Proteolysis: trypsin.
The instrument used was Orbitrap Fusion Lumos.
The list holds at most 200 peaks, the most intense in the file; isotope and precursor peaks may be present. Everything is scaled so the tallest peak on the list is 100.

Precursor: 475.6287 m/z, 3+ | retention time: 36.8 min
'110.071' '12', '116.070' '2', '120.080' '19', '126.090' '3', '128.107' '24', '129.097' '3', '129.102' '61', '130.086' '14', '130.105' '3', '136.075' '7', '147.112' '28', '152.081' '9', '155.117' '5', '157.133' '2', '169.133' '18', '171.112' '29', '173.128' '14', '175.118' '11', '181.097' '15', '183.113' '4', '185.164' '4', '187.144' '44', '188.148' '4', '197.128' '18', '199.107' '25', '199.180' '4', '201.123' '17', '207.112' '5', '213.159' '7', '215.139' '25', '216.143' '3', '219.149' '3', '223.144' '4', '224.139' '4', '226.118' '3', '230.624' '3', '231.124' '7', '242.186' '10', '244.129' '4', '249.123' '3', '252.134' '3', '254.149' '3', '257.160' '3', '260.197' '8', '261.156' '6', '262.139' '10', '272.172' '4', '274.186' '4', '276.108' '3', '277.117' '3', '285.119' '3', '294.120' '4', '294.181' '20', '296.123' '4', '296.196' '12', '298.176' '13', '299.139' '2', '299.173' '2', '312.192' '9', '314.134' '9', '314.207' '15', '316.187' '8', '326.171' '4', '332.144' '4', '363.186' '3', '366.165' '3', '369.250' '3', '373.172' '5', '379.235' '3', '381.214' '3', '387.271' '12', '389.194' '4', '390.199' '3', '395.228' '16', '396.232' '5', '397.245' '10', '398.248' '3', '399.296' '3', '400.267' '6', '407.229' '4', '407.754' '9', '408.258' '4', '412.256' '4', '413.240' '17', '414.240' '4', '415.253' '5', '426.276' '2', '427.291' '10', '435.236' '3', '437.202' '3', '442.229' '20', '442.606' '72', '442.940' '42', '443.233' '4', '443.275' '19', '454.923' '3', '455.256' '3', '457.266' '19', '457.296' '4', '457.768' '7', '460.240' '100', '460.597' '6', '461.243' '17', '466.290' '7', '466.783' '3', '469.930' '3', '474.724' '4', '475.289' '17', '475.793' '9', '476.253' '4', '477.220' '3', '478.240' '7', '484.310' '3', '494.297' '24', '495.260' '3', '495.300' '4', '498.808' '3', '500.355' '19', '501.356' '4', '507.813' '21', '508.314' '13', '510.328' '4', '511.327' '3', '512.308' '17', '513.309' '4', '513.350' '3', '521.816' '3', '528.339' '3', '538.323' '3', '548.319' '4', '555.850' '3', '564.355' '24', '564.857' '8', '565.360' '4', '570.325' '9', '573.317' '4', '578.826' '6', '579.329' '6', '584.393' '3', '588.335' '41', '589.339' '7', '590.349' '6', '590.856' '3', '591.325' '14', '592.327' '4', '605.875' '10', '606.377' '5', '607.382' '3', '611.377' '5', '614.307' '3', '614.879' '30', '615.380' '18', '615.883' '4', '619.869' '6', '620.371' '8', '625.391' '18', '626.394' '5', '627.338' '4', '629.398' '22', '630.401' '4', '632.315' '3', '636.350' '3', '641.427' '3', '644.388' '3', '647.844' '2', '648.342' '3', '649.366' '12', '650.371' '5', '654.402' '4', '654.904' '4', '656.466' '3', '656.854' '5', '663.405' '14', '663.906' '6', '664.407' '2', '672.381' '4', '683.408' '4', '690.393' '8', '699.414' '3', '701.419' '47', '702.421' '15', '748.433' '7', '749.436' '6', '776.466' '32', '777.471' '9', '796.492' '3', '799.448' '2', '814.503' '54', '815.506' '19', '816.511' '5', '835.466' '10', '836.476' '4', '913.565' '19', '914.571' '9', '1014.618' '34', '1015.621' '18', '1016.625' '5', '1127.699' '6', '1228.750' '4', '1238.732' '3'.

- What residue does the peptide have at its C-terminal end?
  Lysine, i.e. K.

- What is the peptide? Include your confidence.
  VPTLTVIIKPTDK - 0.99

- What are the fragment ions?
  y1-18 = 129.102, y1-17 = 130.086, y1-18 M+1 = 130.105, y1 = 147.112, a2 = 169.133, int. PT-28 = 171.112, int. TV-28 = 173.128, int. PT-18 = 181.097, int. TV-18 = 183.113, int. VI-28 = 185.164, int. TL-28 = 187.144, int. TL-28 M+1 = 188.148, b2 = 197.128, int. PT = 199.107, int. TV = 201.123, int. VI = 213.159, int. TL = 215.139, int. TL M+1 = 216.143, y4^2 = 230.624, int. IK = 242.186, y2-18 = 244.129, y2 = 262.139, int. PTL-18 = 294.181, int. PTD-18 = 296.123, int. LTV-18 = 296.196, b3 = 298.176, int. PTL = 312.192, int. PTD = 314.134, int. LTV = 314.207, int. TLT = 316.187, y3 = 363.186, y7^2 = 407.754, y7^2 M+1 = 408.258, int. PTLT = 413.240, int. PTLT M+1 = 414.240, int. TLTV = 415.253, int. LTVI = 427.291, y4-18 = 442.229, y12^3 = 442.606, y12^3 M+1 = 442.940, y4-18 M+1 = 443.233, y12^3 M+2 = 443.275, y4 = 460.240, y4 M+1 = 461.243, a5 = 484.310, b5-18 = 494.297, b5-18 M+1 = 495.300, y9-18^2 = 498.808, y9^2 = 507.813, y9^2 M+1 = 508.314, b5 = 512.308, b5 M+1 = 513.309, y10^2 = 564.355, y10^2 M+1 = 564.857, y10^2 M+2 = 565.360, y5-18 = 570.325, y5 = 588.335, y5 M+1 = 589.339, y11-18^2 = 605.875, y11-18^2 M+1 = 606.377, b6 = 611.377, y11^2 = 614.879, y11^2 M+1 = 615.380, y11^2 M+2 = 615.883, int. PTLTVI = 625.391, int. PTLTVI M+1 = 626.394, y12-18^2 = 654.402, y12-18^2 M+1 = 654.904, y12^2 = 663.405, y12^2 M+1 = 663.906, y12^2 M+2 = 664.407, y6-18 = 683.408, y6 = 701.419, y6 M+1 = 702.421, y7-18 = 796.492, y7 = 814.503, y7 M+1 = 815.506, y7 M+2 = 816.511, y8 = 913.565, y8 M+1 = 914.571, y9 = 1014.618, y9 M+1 = 1015.621, y9 M+2 = 1016.625, y10 = 1127.699, y11 = 1228.750